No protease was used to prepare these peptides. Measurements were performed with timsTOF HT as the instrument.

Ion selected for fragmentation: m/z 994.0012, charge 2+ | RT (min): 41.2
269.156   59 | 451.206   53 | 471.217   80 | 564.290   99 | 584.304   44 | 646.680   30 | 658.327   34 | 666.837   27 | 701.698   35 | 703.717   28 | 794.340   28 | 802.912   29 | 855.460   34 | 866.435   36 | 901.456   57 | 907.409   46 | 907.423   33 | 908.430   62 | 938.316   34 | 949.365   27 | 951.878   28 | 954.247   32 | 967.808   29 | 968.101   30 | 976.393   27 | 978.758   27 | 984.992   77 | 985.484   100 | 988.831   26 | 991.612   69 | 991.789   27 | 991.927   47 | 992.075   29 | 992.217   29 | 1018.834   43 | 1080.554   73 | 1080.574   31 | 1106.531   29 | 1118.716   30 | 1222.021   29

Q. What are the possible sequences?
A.
1) NAAGHLDDLPGALSALSDLH 99%

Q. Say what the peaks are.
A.
269.16: y2
451.21: b5
471.22: y4
564.29: b6
584.30: y5
658.33: b14-NH3++
666.84: b14++
794.34: b8
855.46: y8
901.46: y18++
907.42: b9
984.99: precursor-H2O++
985.48: precursor-NH3++
1080.57: y11